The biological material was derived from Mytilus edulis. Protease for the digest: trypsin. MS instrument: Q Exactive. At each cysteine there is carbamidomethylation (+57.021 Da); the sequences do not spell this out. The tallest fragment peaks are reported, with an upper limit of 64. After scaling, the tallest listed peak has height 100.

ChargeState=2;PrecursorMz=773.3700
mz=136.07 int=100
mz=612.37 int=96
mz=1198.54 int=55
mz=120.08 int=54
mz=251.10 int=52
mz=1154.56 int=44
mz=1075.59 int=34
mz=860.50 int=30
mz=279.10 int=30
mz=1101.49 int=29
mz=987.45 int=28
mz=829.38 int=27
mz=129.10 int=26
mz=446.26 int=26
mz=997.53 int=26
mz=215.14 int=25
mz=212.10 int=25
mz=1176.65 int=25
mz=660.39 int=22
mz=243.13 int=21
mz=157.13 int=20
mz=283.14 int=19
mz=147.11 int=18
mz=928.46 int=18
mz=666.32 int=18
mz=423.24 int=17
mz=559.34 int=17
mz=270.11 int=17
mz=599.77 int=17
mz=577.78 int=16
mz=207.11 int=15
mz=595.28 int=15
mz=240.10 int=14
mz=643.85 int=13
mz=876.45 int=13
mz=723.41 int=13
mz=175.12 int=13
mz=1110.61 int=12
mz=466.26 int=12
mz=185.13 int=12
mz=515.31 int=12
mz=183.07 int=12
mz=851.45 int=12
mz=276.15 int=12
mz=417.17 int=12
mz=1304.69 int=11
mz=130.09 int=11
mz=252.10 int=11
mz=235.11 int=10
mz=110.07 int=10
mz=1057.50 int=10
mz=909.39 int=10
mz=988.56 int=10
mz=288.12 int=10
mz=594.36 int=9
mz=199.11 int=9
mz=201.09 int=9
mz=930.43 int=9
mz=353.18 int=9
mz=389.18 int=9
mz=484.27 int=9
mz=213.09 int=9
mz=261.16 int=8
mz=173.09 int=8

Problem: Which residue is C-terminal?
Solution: Arginine, i.e. R.

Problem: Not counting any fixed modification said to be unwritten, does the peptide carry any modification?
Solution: Negative.

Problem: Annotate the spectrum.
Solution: imm F (120.08); imm Y (136.07); a2 (157.13); y1 (175.12); b2 (185.13); y3 (423.24); y5 (595.28); y11++ (599.77); y6 (666.32); y7 (829.38); y8 (930.43); y9 (987.45); y10 (1101.49); y11 (1198.54)

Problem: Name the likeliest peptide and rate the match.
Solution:
- AIYPNGTYAGDTFR [0.99]

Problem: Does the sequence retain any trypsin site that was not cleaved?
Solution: No missed sites.

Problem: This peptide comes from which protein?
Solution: E3 ubiquitin-protein ligase CBL (MEDL_9539, A0A8S3QIL2), residues 145 to 158.

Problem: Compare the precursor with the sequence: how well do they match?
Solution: Error in ppm: -0.3 (calculated m/z 773.3703).